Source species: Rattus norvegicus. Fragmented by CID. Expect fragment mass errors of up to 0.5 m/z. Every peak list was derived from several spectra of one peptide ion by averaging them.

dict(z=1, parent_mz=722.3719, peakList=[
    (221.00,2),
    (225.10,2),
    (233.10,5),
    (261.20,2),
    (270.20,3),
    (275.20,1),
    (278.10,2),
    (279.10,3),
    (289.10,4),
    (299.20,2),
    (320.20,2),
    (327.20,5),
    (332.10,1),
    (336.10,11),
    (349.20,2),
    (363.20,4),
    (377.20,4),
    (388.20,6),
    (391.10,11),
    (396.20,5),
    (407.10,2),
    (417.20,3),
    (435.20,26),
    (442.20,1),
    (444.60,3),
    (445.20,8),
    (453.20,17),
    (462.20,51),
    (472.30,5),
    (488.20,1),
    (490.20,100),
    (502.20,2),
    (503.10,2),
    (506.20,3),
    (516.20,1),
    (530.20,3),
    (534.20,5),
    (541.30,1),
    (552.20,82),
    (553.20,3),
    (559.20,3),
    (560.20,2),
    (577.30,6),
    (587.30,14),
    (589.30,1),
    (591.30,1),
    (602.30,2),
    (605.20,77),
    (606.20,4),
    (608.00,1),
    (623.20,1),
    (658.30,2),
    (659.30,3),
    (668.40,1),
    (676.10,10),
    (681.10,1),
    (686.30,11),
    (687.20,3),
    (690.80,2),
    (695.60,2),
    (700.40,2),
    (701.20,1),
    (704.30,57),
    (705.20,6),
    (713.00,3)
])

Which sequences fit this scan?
{"GIVGYDV": "99%"}

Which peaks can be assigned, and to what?
y4-H2O at 435.20, y4 at 453.20, a5 at 462.20, b5 at 490.20, y5 at 552.20, y5 13C at 553.20, b6-H2O at 587.30, b6 at 605.20, b6 13C at 606.20, p-H2O at 704.30

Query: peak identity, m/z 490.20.
m/z 490.20 corresponds to b5, i.e. the first 5 residues (GIVGY), charge 1+.